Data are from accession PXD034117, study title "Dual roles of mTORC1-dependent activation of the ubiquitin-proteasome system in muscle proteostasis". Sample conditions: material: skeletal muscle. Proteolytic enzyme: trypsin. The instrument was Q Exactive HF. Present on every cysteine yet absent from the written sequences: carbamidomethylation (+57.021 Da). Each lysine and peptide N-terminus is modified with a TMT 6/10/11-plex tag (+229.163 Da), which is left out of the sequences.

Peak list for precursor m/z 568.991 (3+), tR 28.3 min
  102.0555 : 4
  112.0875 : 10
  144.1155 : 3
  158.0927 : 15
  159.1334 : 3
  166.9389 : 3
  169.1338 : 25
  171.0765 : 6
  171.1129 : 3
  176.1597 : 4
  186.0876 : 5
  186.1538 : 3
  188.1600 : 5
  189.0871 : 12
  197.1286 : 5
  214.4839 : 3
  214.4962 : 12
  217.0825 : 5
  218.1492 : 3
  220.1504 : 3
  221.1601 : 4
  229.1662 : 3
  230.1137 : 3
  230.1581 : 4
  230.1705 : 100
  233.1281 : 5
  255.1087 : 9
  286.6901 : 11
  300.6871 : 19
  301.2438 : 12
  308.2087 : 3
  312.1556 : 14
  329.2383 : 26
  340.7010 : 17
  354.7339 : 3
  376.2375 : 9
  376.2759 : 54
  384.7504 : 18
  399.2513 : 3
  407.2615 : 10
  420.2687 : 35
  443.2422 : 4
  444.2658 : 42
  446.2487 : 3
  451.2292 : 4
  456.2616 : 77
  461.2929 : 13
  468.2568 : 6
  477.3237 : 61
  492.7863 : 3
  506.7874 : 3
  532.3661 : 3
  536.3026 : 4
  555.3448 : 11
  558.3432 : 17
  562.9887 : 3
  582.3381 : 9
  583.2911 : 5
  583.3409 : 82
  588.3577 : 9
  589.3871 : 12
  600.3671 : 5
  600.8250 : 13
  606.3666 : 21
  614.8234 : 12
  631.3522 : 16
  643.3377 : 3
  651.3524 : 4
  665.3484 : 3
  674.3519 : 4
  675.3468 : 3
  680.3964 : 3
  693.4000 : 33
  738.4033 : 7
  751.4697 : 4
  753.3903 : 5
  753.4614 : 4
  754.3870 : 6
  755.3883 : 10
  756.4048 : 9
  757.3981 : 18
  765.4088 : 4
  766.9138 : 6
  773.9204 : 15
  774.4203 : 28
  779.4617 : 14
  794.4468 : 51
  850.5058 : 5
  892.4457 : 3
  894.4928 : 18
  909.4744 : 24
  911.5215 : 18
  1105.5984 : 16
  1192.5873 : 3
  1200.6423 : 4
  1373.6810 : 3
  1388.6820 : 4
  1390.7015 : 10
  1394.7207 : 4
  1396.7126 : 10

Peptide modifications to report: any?
No reportable modification.

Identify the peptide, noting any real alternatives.
VDRPVDTSETK
Confidence: high
Competing matches: none in contention

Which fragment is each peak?
376.2759: y1 | 477.3237: y2 | 606.3666: y3 | 693.4000: y4 | 794.4468: y5 | 909.4744: y6 | 1105.5984: y8 | 631.3522: y9 2+ | 329.2383: b1 | 444.2658: b2 | 600.3671: b3 | 300.6871: b3 2+ | 911.5215: b6 | 456.2616: b6 2+ | 506.7874: b7 2+ | 614.8234: b9 2+ | 665.3484: b10 2+ | 230.1581: y2-H2O 2+ | 588.3577: y3-H2O | 892.4457: y6-NH3 | 583.3409: b3-NH3 | 680.3964: b4-NH3 | 340.7010: b4-NH3 2+ | 779.4617: b5-NH3 | 894.4928: b6-NH3 | 301.2438: a1 | 562.9887: parent-H2O 3+ | 169.1338: internal-PV-CO | 171.0765: internal-TS-H2O | 189.0871: internal-TS | 197.1286: internal-PV | 217.0825: internal-DT | 312.1556: internal-PVD | 468.2568: internal-DRPV | 102.0555: imm. E | 112.0875: imm. R-NH3 | 230.1705: whole tag

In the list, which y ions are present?
y1, y2, y3, y4, y5, y6, y8 and y9.